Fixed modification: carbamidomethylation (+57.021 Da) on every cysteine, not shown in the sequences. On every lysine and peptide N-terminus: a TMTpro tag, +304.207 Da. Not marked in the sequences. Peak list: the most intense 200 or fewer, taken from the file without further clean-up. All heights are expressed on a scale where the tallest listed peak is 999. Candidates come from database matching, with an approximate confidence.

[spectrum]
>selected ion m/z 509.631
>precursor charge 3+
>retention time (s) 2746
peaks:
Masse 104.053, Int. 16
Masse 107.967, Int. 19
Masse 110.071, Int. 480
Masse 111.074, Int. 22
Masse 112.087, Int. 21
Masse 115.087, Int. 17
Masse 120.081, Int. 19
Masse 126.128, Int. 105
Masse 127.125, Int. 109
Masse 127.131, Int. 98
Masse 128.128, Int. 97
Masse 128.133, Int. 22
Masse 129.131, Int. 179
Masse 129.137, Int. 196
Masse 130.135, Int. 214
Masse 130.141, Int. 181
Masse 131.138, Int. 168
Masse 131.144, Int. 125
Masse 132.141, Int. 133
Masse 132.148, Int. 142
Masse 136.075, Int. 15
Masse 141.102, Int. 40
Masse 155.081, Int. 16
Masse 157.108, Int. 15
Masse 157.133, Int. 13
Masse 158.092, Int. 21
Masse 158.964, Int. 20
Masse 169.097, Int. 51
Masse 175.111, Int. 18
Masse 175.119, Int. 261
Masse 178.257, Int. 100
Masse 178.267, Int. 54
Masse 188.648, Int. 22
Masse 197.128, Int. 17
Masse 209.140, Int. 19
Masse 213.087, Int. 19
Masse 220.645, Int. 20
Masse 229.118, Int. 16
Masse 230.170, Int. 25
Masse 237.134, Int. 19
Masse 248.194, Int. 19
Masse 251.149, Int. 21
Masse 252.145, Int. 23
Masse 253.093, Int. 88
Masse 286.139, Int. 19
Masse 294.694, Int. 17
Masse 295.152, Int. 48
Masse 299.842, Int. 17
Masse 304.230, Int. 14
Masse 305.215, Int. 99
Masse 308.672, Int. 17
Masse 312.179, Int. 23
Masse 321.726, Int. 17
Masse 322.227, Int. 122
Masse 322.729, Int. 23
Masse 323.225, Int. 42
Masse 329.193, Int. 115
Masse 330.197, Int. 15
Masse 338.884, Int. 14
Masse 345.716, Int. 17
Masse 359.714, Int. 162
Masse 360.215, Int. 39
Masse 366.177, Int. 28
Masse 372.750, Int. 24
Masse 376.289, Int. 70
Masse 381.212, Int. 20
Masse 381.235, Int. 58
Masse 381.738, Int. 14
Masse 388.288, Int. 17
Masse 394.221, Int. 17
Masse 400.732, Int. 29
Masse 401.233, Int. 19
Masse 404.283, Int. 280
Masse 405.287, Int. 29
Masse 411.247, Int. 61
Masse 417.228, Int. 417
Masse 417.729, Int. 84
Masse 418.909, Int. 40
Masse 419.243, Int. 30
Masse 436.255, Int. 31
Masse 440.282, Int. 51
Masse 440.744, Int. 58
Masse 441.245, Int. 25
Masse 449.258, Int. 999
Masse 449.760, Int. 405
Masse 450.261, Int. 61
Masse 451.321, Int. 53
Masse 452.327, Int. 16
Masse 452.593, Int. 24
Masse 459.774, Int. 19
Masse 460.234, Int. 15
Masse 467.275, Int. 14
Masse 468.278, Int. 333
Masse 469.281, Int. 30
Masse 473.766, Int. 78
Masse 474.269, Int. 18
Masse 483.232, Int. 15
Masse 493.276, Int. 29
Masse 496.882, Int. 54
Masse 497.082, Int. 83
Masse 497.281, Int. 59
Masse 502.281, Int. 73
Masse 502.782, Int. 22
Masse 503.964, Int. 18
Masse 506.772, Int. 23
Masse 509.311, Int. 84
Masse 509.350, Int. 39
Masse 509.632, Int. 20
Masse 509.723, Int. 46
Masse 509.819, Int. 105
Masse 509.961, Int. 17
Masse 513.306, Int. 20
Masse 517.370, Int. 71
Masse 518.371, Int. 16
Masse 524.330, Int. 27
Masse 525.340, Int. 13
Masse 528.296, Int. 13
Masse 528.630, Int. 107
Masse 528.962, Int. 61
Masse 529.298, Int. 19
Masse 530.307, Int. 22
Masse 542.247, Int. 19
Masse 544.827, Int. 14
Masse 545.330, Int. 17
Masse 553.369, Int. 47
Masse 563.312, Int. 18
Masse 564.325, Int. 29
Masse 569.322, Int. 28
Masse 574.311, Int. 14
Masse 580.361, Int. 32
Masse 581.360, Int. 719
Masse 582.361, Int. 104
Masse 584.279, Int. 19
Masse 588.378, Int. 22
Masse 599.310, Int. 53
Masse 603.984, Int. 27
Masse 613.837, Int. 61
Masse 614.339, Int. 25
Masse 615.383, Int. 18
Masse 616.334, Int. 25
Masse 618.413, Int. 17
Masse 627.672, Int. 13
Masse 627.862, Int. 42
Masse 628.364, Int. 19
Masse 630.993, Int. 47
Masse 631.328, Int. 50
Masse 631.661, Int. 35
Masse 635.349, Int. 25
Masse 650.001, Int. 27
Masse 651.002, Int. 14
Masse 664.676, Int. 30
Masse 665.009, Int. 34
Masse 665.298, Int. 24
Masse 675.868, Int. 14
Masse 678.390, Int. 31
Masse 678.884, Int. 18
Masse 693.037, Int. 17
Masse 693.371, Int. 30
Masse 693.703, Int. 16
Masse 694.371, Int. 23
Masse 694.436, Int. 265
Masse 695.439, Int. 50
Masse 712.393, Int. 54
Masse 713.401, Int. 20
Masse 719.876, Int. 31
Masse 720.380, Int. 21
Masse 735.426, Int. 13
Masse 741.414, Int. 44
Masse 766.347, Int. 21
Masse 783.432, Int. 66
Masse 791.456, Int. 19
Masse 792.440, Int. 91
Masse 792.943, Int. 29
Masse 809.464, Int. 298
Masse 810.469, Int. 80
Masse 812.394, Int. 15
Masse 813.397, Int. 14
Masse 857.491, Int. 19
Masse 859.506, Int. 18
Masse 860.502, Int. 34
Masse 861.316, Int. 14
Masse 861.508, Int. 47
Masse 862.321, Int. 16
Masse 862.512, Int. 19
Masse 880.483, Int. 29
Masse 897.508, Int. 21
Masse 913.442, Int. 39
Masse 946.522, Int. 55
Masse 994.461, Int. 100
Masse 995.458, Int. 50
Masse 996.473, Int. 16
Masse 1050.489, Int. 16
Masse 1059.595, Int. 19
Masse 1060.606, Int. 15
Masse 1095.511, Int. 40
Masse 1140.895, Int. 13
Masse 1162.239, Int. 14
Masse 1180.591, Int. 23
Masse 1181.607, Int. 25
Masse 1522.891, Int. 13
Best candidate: YLHDLGIVHR, probability 99%
Modifications: only the fixed ones | Monoisotopic mass: 1525.8690 Da | Share of listed intensity explained: 50% | Backbone bonds with an ion: 9 of 9 | Protein match: Calcium/calmodulin-dependent protein kinase type 1 (Camk1, Q91YS8) | Taxon: Mus musculus | Observed mass: 1525.871 Da
Assigned peaks:
b2 581.360
H immonium 110.071
b4 2+ 417.228
b1 468.278
y7 809.464
y6 694.436
y1 175.119
reporter 130.135
reporter 129.137
reporter 130.141
reporter 129.131
reporter 131.138
b3 2+ 359.714
reporter 132.148
reporter 132.141
reporter 131.144
reporter 127.125
reporter 126.128
b2 isotope 582.361
cleaved tag 305.215
reporter 127.131
reporter 128.128
y7-NH3 792.440
int HD 253.093
b4 2+ isotope 417.729
y7 isotope 810.469
b5 2+ 473.766
b6 2+ 502.281
y3 411.247
a1 440.282
y6 isotope 695.439
y2-NH3 295.152
a2 553.369
b3 2+ isotope 360.215
b1 isotope 469.281
b6-H2O 2+ 493.276
y5-NH3 564.325
int LHD 366.177
y4 524.330
y2 312.179
b6 2+ isotope 502.782
y9 2+ 530.307
reporter 128.133
H immonium isotope 111.074
R-NH3 immonium 112.087
y1-NH3 158.092
int LH 251.149
p 3+ 509.632
int VH-CO 209.140
int VH 237.134
y7-H2O 791.456
int DLG 286.139
b5 2+ isotope 474.269
y3-NH3 394.221
int DL 229.118
Y immonium 136.075
y1-H2O 157.108

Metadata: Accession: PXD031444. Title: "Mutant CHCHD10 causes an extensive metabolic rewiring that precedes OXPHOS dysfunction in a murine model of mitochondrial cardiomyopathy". The sample is from Mus musculus. Experimental condition: material: heart. The proteins underwent trypsin digestion. Fragmentation by HCD; spectra measured on Orbitrap Fusion Lumos.